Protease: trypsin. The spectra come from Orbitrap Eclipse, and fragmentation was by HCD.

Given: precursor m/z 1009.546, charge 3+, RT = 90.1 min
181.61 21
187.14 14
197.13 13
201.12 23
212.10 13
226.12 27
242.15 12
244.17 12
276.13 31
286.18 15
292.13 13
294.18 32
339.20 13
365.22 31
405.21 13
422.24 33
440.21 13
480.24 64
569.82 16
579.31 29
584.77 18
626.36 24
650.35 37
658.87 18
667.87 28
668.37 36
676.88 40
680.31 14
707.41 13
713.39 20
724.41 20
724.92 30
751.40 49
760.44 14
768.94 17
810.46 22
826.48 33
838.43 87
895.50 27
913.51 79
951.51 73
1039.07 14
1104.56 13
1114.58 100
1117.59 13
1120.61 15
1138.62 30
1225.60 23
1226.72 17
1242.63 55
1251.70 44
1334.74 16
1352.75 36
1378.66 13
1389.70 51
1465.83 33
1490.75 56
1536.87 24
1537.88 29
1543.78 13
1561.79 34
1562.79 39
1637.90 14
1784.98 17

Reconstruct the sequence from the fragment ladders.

The neutral mass is 3025.616 Da for the 3+ precursor at m/z 1009.546.

The y ions, taken from the C-terminus, build up from water plus a proton (19.018):
y2 294.18: +275.16 = maybe F + K; order not shown
y3 365.22: +71.04 = A
y4 480.24: +115.02 = D
y5 579.31: +99.07 = V
y6 650.35: +71.04 = A
y7 751.40: +101.05 = T
y8 838.43: +87.03 = S
y9 951.51: +113.08 = L/I
y10 1114.58: +163.07 = Y
y11 1242.63: +128.05 = Q
y12 1389.70: +147.07 = F
y13 1490.75: +101.05 = T
y14 1561.79: +71.04 = A
MH+ - last y ion: 1464.83 = a gap, left open

Take a proton (1.007) as the start and read the b series from the N-terminus:
b 713.39: +712.38 = a gap, left open
b 826.48: +113.09 = L/I
b 913.51: +87.03 = S
b 1138.62: +225.11 = maybe P + Q; order not shown
b 1251.70: +113.08 = L/I
b 1352.75: +101.05 = T
b 1465.83: +113.08 = L/I
b 1536.87: +71.04 = A
b 1784.98: +248.11 = maybe F + T; order not shown

Sequence with mass gaps: <gap 712.38>LS<gap 225.11>LTLATFQYLSTAVDA<gap 275.16>. Leu and Ile weigh the same, so both are written L.

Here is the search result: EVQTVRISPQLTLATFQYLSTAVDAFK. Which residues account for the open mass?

712.38: EVQTVR, 712.387 by calculation
225.11: PQ, 225.111 by calculation
275.16: FK, 275.163 by calculation
Peptide mass: 3025.612 Da (calculated).

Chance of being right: 99%
Annotation:
201.12: a2
226.12: internal PQ
242.15: internal QL
276.13: internal FQ
286.18: internal TLA
292.13: internal QY
294.18: y2
339.20: internal PQL
365.22: y3
405.21: internal QYL
440.21: b4-H2O
480.24: y4
569.82: b10^2
579.31: y5
626.36: b11^2
650.35: y6
667.87: b12-H2O^2
668.37: b12-H2O^2 13C
676.88: b12^2
713.39: b6
724.41: b13-H2O^2
724.92: b13-H2O^2 13C
751.40: y7
768.94: b14^2
810.46: b15-H2O^2
826.48: b7
838.43: y8
895.50: b8-H2O
913.51: b8
951.51: y9
1114.58: y10
1120.61: b10-H2O
1138.62: b10
1225.60: y11-NH3
1242.63: y11
1251.70: b11
1334.74: b12-H2O
1352.75: b12
1389.70: y12
1465.83: b13
1490.75: y13
1536.87: b14
1537.88: b14 13C
1543.78: y14-H2O
1561.79: y14
1562.79: y14 13C
1784.98: b16